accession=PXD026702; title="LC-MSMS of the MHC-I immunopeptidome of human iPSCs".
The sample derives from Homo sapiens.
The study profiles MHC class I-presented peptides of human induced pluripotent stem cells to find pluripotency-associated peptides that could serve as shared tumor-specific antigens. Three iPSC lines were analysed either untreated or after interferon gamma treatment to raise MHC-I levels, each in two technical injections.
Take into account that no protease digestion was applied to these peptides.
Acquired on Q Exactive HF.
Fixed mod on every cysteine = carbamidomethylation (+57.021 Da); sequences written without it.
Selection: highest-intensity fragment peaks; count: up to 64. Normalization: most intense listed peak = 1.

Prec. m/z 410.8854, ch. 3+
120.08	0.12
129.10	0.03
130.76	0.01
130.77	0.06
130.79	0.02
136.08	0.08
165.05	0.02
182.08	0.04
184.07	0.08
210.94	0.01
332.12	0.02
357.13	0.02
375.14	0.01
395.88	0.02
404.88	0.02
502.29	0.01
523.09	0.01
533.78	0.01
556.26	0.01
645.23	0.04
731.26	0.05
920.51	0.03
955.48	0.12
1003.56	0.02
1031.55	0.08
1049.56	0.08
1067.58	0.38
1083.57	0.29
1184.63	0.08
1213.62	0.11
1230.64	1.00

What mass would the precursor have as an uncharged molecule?
1229.634 Da. Working: subtract the proton mass 1.00728 from the m/z, then multiply by 3.

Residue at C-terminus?
That is tyrosine (Y).

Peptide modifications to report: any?
None.

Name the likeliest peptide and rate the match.
FKRKDRMSY (firm)

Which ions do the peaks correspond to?
y1 182.08, y4 556.26, y7 955.48, y8 1083.57, b8 1049.56, y8-NH3++ 533.78, b8-H2O 1031.55, prec-H2O+++ 404.88, prec 1230.64, immonium F 120.08, immonium Y 136.08

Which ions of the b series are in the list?
b8.

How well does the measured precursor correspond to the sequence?
The calculated m/z comes out at 410.8852, for an error of +0.4 ppm.

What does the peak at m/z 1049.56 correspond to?
The ion b8 accounts for m/z 1049.56: the first 8 residues (FKRKDRMS), charge 1+.